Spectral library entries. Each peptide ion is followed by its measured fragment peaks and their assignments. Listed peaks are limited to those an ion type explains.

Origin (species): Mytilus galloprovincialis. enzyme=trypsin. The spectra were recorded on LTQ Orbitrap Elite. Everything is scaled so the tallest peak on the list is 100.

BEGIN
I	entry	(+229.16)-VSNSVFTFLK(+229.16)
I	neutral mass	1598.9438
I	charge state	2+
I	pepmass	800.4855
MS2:
#1 (120.08,10) "imm(F)"
#2 (230.17,100) "cleaved tag"
#3 (271.11,3) "internal SNS-H2O"
#4 (289.12,4) "internal SNS"
#5 (301.25,23) "a1"
#6 (329.24,13) "b1"
#7 (376.28,24) "y1"
#8 (388.19,3) "internal SNSV"
#9 (416.27,7) "b2"
#10 (489.36,14) "y2"
#11 (502.32,3) "a3"
#12 (530.32,11) "b3"
#13 (589.35,18) "a4"
#14 (599.33,4) "b4-H2O"
#15 (617.35,23) "b4"
#16 (636.43,8) "y3"
#17 (688.42,11) "a5"
#18 (698.41,3) "b5-H2O"
#19 (716.42,13) "b5"
#20 (737.47,7) "y4"
#21 (835.49,3) "a6"
#22 (863.49,13) "b6"
#23 (884.55,11) "y5"
#24 (946.52,2) "b7-H2O"
#25 (964.54,8) "b7"
END
Certainty: very strong, 99%

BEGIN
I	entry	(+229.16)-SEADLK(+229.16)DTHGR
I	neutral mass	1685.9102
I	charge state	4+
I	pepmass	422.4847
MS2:
#1 (102.05,4) "imm(E)"
#2 (110.07,48) "imm(H)"
#3 (158.09,4) "y1-NH3"
#4 (175.12,17) "y1"
#5 (185.10,15) "y3^2"
#6 (230.17,100) "cleaved tag"
#7 (232.14,33) "y2"
#8 (289.21,9) "a1"
#9 (317.20,14) "b1"
#10 (352.17,6) "y3-NH3"
#11 (369.20,16) "y3"
#12 (418.25,17) "a2"
#13 (428.23,4) "b2-H2O"
#14 (446.25,55) "b2"
#15 (470.25,14) "y4"
#16 (471.77,6) "y6^2"
#17 (517.28,27) "b3"
#18 (585.27,17) "y5"
#19 (586.38,7) "internal DLK(+229.16)"
#20 (609.34,6) "b7^2"
#21 (614.30,6) "b4-H2O"
#22 (632.31,84) "b4"
END
Certainty: strong, 90%

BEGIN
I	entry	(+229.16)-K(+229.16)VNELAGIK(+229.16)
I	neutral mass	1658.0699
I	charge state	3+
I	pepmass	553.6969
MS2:
#1 (230.17,100) "cleaved tag"
#2 (376.28,54) "y1"
#3 (487.31,6) "y7^2"
#4 (489.36,19) "y2"
#5 (546.38,36) "y3"
#6 (559.43,19) "a1"
#7 (587.43,28) "b1"
#8 (617.42,41) "y4"
#9 (686.49,4) "b2"
#10 (730.50,14) "y5"
#11 (800.54,30) "b3"
#12 (859.54,5) "y6"
#13 (929.58,60) "b4"
#14 (973.59,9) "y7"
#15 (1042.66,25) "b5"
#16 (1072.65,8) "y8"
#17 (1113.69,20) "b6"
#18 (1170.73,25) "b7"
#19 (1659.07,6) "parent"
END
Certainty: very strong, 99%

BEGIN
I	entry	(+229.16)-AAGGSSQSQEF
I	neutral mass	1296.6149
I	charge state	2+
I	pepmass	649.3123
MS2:
#1 (101.07,24) "imm(Q)"
#2 (102.05,6) "imm(E)"
#3 (120.08,33) "imm(F)"
#4 (166.09,47) "y1"
#5 (198.09,21) "internal SQ-H2O"
#6 (216.10,37) "internal SQ"
#7 (230.11,6) "internal QE-CO"
#8 (230.17,34) "cleaved tag"
#9 (240.10,9) "internal QE-H2O"
#10 (258.11,12) "internal QE"
#11 (273.21,14) "a1"
#12 (277.12,40) "y2-H2O"
#13 (301.21,34) "b1"
#14 (344.25,9) "a2"
#15 (372.24,29) "b2"
#16 (429.26,39) "b3"
#17 (458.29,9) "a4"
#18 (486.29,73) "b4"
#19 (545.32,38) "a5"
#20 (555.31,39) "b5-H2O"
#21 (573.32,100) "b5"
#22 (632.35,44) "a6"
#23 (642.34,37) "b6-H2O"
#24 (660.35,68) "b6"
#25 (760.41,32) "a7"
#26 (770.40,9) "b7-H2O"
#27 (788.41,47) "b7"
#28 (847.45,12) "a8"
#29 (857.43,18) "b8-H2O"
#30 (875.44,13) "b8"
END
Certainty: very strong, 99%